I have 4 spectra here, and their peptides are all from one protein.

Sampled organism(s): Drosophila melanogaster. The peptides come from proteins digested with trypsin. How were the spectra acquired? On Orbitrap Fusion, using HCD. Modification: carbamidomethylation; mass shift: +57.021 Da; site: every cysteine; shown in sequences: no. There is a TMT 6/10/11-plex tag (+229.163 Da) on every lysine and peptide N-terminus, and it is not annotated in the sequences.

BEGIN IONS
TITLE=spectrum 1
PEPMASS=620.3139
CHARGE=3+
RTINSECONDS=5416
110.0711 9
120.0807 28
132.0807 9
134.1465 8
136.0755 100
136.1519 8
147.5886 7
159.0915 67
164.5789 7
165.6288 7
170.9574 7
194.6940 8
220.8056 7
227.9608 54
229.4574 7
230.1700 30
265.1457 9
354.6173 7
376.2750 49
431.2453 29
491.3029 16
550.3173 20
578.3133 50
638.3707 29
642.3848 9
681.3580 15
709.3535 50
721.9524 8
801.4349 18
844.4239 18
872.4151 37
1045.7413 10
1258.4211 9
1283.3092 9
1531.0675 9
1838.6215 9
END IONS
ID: SNFMYWYFDK
How sure: 0.99
Fragment annotation:
* 376.2750 = y1
* 491.3029 = y2
* 638.3707 = y3
* 801.4349 = y4
* 431.2453 = b2
* 578.3133 = b3
* 709.3535 = b4
* 872.4151 = b5
* 550.3173 = a3
* 681.3580 = a4
* 844.4239 = a5
* 120.0807 = imm(F)
* 136.0755 = imm(Y)
* 159.0915 = imm(W)
* 230.1700 = whole tag

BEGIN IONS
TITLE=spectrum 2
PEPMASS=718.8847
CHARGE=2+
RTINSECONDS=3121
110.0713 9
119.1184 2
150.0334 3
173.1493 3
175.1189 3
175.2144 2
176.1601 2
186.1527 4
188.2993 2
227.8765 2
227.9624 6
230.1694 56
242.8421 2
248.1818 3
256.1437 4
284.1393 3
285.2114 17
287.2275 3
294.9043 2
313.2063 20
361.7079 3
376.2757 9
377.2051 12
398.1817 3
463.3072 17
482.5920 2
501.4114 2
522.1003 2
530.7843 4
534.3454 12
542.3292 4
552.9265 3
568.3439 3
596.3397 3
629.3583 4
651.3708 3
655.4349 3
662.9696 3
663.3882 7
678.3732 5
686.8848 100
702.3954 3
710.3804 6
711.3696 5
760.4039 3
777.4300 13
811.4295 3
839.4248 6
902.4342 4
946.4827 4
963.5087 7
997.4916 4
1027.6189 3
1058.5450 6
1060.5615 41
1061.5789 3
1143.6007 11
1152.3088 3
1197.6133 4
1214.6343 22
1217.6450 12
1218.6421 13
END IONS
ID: M[+15.9949]PWNEASK
How sure: 0.99
Fragment annotation:
* 376.2757 = y1
* 463.3072 = y2
* 534.3454 = y3
* 663.3882 = y4
* 777.4300 = y5
* 963.5087 = y6
* 1060.5615 = y7
* 530.7843 = y7^2+
* 377.2051 = b1
* 760.4039 = y5-17
* 946.4827 = y6-17
* 596.3397 = b3-64
* 710.3804 = b4-64
* 839.4248 = b5-64
* 997.4916 = b7-64
* 686.8848 = precursor-64^2+
* 398.1817 = internal-PWN
* 230.1694 = whole tag

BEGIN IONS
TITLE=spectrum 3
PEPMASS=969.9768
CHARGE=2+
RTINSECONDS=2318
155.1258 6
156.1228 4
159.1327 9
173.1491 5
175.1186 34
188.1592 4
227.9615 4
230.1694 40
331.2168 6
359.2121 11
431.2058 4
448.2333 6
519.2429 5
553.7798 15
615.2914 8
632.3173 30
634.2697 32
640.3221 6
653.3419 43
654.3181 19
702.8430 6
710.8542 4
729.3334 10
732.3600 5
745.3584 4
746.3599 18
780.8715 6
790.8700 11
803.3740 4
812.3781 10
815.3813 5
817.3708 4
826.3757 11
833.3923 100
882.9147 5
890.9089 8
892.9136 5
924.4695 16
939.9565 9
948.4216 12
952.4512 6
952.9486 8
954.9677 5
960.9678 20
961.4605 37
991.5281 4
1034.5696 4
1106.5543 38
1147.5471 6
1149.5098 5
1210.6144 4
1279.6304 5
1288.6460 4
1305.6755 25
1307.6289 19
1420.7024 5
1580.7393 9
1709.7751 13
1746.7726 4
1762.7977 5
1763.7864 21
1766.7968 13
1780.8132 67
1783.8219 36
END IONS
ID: ECDKDSNPSCLR
How sure: 0.99
Fragment annotation:
* 175.1186 = y1
* 448.2333 = y3
* 632.3173 = y5
* 746.3599 = y6
* 833.3923 = y7
* 948.4216 = y8
* 1305.6755 = y9
* 653.3419 = y9^2+
* 1420.7024 = y10
* 710.8542 = y10^2+
* 1580.7393 = y11
* 790.8700 = y11^2+
* 359.2121 = b1
* 519.2429 = b2
* 634.2697 = b3
* 991.5281 = b4
* 1106.5543 = b5
* 1307.6289 = b7
* 654.3181 = b7^2+
* 702.8430 = b8^2+
* 826.3757 = b10^2+
* 882.9147 = b11^2+
* 431.2058 = y3-17
* 615.2914 = y5-17
* 729.3334 = y6-17
* 815.3813 = y7-18
* 1288.6460 = y9-17
* 817.3708 = b10-18^2+
* 331.2168 = a1
* 1279.6304 = a7
* 960.9678 = precursor-18^2+
* 961.4605 = precursor-17^2+
* 230.1694 = whole tag

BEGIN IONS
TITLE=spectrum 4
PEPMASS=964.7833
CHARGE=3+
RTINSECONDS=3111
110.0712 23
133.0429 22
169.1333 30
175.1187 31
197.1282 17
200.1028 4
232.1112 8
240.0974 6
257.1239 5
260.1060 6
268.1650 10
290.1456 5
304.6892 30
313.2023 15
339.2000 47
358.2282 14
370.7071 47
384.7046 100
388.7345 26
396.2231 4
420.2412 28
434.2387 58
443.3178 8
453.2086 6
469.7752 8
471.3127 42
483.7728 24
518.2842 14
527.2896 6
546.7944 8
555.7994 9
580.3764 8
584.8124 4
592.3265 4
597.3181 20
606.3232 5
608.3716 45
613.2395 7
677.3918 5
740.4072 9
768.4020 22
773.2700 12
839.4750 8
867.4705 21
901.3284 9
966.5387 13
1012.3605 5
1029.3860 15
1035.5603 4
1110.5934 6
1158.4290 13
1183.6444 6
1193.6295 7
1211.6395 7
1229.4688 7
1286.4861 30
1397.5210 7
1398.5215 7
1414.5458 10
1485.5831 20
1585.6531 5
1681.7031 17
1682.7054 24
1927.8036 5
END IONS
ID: GAIHCVVSGTPVAQGAEQQCCYDR
How sure: 0.99
Fragment annotation:
* 175.1187 = y1
* 290.1456 = y2
* 453.2086 = y3
* 613.2395 = y4
* 773.2700 = y5
* 901.3284 = y6
* 1029.3860 = y7
* 1158.4290 = y8
* 1229.4688 = y9
* 1286.4861 = y10
* 1414.5458 = y11
* 1485.5831 = y12
* 1681.7031 = y14
* 358.2282 = b2
* 471.3127 = b3
* 608.3716 = b4
* 304.6892 = b4^2+
* 768.4020 = b5
* 384.7046 = b5^2+
* 867.4705 = b6
* 434.2387 = b6^2+
* 966.5387 = b7
* 483.7728 = b7^2+
* 527.2896 = b8^2+
* 1110.5934 = b9
* 555.7994 = b9^2+
* 1211.6395 = b10
* 606.3232 = b10^2+
* 1012.3605 = y7-17
* 1397.5210 = y11-17
* 1035.5603 = b8-18
* 518.2842 = b8-18^2+
* 546.7944 = b9-18^2+
* 1193.6295 = b10-18
* 597.3181 = b10-18^2+
* 443.3178 = a3
* 580.3764 = a4
* 740.4072 = a5
* 839.4750 = a6
* 1183.6444 = a10
* 169.1333 = internal-PV-28
* 197.1282 = internal-PV
* 200.1028 = internal-AQ
* 232.1112 = internal-CV-28
* 257.1239 = internal-QQ
* 260.1060 = internal-CV
* 268.1650 = internal-PVA
* 396.2231 = internal-PVAQ
* 110.0712 = imm(H)
* 133.0429 = imm(C(cam))
* 1398.5215 = y11-17 M+1
* 1682.7054 = y14 M+1

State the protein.
Protein mesh (mesh, Q0KHY3).

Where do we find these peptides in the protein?
SNFMYWYFDK (163-172), ECDKDSNPSCLR (703-714), GAIHCVVSGTPVAQGAEQQCCYDR (717-740), MPWNEASK (765-772).

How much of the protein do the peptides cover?
54 of 1454 amino acid residues (4%).